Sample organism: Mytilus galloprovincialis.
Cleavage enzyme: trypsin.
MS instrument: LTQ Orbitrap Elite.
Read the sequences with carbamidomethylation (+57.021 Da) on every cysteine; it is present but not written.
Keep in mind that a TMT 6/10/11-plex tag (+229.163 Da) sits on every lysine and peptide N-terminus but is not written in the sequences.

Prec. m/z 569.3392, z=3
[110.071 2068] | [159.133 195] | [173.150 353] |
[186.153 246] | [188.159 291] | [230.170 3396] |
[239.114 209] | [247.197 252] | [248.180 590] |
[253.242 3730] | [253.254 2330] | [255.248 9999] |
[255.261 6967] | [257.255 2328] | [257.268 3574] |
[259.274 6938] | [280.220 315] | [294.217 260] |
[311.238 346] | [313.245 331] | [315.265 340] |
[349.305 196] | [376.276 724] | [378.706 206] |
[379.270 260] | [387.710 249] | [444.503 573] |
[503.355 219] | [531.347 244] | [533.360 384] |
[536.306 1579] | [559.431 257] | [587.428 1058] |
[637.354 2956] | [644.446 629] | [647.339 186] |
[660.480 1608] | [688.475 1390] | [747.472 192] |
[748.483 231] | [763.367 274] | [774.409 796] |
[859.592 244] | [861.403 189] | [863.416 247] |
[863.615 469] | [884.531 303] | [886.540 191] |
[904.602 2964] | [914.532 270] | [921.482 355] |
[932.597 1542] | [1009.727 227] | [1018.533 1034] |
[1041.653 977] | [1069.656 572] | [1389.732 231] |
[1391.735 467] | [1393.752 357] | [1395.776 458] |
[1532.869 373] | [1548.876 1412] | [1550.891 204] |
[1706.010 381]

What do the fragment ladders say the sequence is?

The precursor, m/z 569.3392 with charge state 3+, has neutral mass 1704.996 Da.

y series | from C-terminus | start H2O + H+ (19.018):
y1 376.276: +357.258 = K(+229.16)
y2 536.306: +160.030 = C(+57.02)
y3 637.354: +101.048 = T
y4 774.409: +137.055 = H
y5 921.482: +147.073 = F
y6 1018.533: +97.051 = P
Step from the final y ion to the whole peptide (MH+): 687.47 = possibly K(+229.16) + T, after taking off the terminal +229.16 (order not shown)

b series from the N-terminal end, starting value H+ (1.007):
b1 587.428: +586.421 = K(+229.16) with the terminal +229.16
b2 688.475: +101.047 = T
b4 932.597: +244.122 = possibly F + P, or L/I + M (order not shown)
b5 1069.656: +137.059 = H
From the final b ion to the whole peptide (MH+ minus water): 618.34 = an unresolved gap

The peptide that matches is KTPFHTCK, with a calculated mass of 1704.995 Da.

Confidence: near certain
Peak identities:
whole tag: 230.170
a4: 904.602
y3: 637.354
imm H: 110.071
a2: 660.480
y2: 536.306
b4: 932.597
b2: 688.475
b1: 587.428
y6: 1018.533
y4: 774.409
y1: 376.276
b5: 1069.656
parent: 1706.010
y5: 921.482
b1^2+: 294.217
a1: 559.431
y4^2+: 387.710
y4-H2O^2+: 378.706